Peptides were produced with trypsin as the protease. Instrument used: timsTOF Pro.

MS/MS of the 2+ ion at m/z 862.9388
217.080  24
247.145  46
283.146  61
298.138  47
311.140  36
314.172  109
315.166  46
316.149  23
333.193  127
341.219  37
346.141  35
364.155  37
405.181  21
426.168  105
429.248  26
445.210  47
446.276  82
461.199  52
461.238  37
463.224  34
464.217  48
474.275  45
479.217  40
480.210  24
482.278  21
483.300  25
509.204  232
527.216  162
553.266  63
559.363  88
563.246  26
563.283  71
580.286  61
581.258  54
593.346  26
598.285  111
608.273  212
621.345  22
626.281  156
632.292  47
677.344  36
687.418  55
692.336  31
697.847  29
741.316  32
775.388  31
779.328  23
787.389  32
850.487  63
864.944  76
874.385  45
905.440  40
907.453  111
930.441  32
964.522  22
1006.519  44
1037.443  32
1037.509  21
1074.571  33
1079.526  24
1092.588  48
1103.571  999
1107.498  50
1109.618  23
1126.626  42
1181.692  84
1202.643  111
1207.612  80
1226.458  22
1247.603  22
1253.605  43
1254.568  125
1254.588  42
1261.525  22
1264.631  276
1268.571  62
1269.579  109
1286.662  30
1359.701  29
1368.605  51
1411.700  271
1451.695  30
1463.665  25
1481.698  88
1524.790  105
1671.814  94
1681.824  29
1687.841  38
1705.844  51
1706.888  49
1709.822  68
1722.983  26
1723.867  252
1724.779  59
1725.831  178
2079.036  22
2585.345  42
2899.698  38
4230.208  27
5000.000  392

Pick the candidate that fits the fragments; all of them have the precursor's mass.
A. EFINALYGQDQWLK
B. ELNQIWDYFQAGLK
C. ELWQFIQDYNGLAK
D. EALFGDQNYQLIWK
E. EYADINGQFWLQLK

Select D (EALFGDQNYQLIWK).

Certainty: 0.99
Peak identities:
ion	m/z
y10	1264.631
y11	1411.700
y2	333.193
b3	314.172
y12	1524.790
y4	559.363
y3	446.276
y9	1207.612
y6	850.487
y5	687.418
y8	1092.588
b4	461.238
y11-NH3^2	697.847
y3-NH3	429.248
y7	964.522
y10-NH3	1247.603